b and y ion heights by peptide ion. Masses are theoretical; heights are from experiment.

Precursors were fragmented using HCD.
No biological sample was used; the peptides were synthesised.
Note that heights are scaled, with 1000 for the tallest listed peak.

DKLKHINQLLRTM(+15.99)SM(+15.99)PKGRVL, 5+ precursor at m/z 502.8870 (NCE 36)
132.1019/631[y1] 244.1292/520[b2] 286.6976/28[y5(2+)] 311.6872/152[b5(2+)] 335.2239/571[y6(2+)] 357.2133/324[b3] 368.2292/277[b6(2+)] 408.7416/98[y7(2+)]
425.2507/121[b7(2+)] 436.5689/39[y11(3+)] 444.2929/1000[y4] 452.2577/166[y8(2+)] 453.9455/63[b11(3+)] 485.3082/103[b4] 489.2800/256[b8(2+)] 511.9583/186[y13(3+)]
536.6398/91[b13(3+)] 545.8220/140[b9(2+)] 554.6445/284[y14(3+)] 565.6505/381[b14(3+)] 592.6588/589[y15(3+)] 602.3641/147[b10(2+)] 622.3671/222[b5] 630.3535/239[y16(3+)]
654.3497/66[y11(2+)] 669.4406/540[y6] 676.0398/389[y17(3+)] 710.8918/96[y12(2+)] 735.4512/215[b6] 767.4338/109[y13(2+)] 888.4846/79[y15(2+)]

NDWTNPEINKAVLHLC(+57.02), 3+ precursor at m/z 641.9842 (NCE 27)
179.0485/91[y1] 230.0771/434[b2] 292.1326/147[y2] 416.1565/251[b3] 429.1915/157[y3] 477.7631/60[y8(2+)] 517.2042/67[b4] 534.3051/21[y9(2+)]
542.2755/131[y4] 641.3439/217[y5] 647.3528/818[y11(2+)] 704.3743/469[y12(2+)] 712.3810/93[y6] 754.8981/1000[y13(2+)] 816.9101/21[b14(2+)] 840.4760/60[y7]
847.9378/779[y14(2+)] 905.4512/116[y15(2+)] 954.5189/82[y8] 1067.6030/43[y9] 1293.6984/91[y11]

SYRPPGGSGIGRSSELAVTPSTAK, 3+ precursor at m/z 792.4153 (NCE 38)
147.1128/502[y1] 218.1499/409[y2] 251.1026/75[b2] 319.1976/239[y3] 406.2296/112[y4] 407.2037/716[b3] 503.2824/607[y5] 593.3098/83[b12(2+)]
604.3301/163[y6] 680.3419/38[b14(2+)] 744.8631/570[b15(2+)] 801.4052/430[b16(2+)] 836.9237/1000[b17(2+)] 859.4057/102[b9] 886.4579/597[b18(2+)] 936.4947/75[y20(2+)]
936.9818/576[b19(2+)] 985.0211/102[y21(2+)] 985.5081/68[b20(2+)] 1029.0242/130[b21(2+)] 1029.5112/120[b11] 1079.5480/128[b22(2+)]

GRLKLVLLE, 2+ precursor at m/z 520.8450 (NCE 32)
148.0604/267[y1] 214.1299/47[b2] 261.1445/708[y2] 284.7001/54[b5(2+)] 334.2343/120[b6(2+)] 374.2286/32[y3] 390.7763/584[b7(2+)] 447.3184/302[b8(2+)]
455.3089/124[b4] 568.3929/338[b5] 667.4614/665[b6] 780.5454/1000[b7] 893.6295/97[b8]

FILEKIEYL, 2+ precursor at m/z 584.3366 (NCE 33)
132.1019/361[y1] 261.1598/1000[b2] 295.1652/463[y2] 374.2438/113[b3] 424.2078/38[y3] 437.2577/11[b7(2+)] 454.2604/29[y7(2+)] 503.2864/95[b4]
537.2919/39[y4] 631.3813/59[b5] 665.3868/327[y5] 744.4655/104[b6] 794.4294/285[y6] 873.5081/200[b7] 907.5135/648[y7] 1020.5976/38[y8]
1036.5714/43[b8]

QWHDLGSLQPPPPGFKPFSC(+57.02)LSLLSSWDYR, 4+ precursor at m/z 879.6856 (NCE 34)
175.1190/213[y1] 338.1823/1000[y2] 452.2041/116[b3] 453.2092/74[y3] 533.2593/58[b9(2+)] 567.2310/107[b4] 639.2885/102[y4] 680.3151/142[b5]
726.3206/196[y5] 737.3365/117[b6] 753.0419/79[y19(3+)] 813.3526/693[y6] 817.7437/98[y21(3+)] 824.3686/240[b7] 893.4572/55[b16(2+)] 926.4366/488[y7]
937.4526/276[b8] 1039.5208/204[y8] 1065.5112/335[b9] 1080.5327/156[y18(2+)] 1126.5527/321[y9] 1129.0592/533[y19(2+)] 1177.5856/261[y20(2+)] 1226.1119/176[y21(2+)]
1239.6368/88[y10] 1486.6995/52[y12] 1730.8207/155[y14]

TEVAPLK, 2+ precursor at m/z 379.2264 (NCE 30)
147.1128/1000[y1] 231.0975/306[b2] 260.1969/152[y2] 330.1660/191[b3] 357.2496/759[y3] 401.2031/100[b4] 428.2867/186[y4] 527.3552/384[y5]

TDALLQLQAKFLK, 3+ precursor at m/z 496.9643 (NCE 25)
147.1128/34[y1] 217.0819/306[b2] 260.1969/15[y2] 288.1190/144[b3] 367.7316/2[y6(2+)] 401.2031/32[b4] 407.2653/21[y3] 424.2737/27[y7(2+)]
488.3029/103[y8(2+)] 514.2871/12[b5] 535.3602/13[y4] 544.8450/495[y9(2+)] 601.3870/289[y10(2+)] 606.3973/36[y5] 636.9055/1000[y11(2+)] 642.3457/10[b6]
694.4190/328[y12(2+)] 734.4559/50[y6] 755.4298/2[b7] 847.5400/86[y7] 975.5986/47[y8] 1088.6826/16[y9]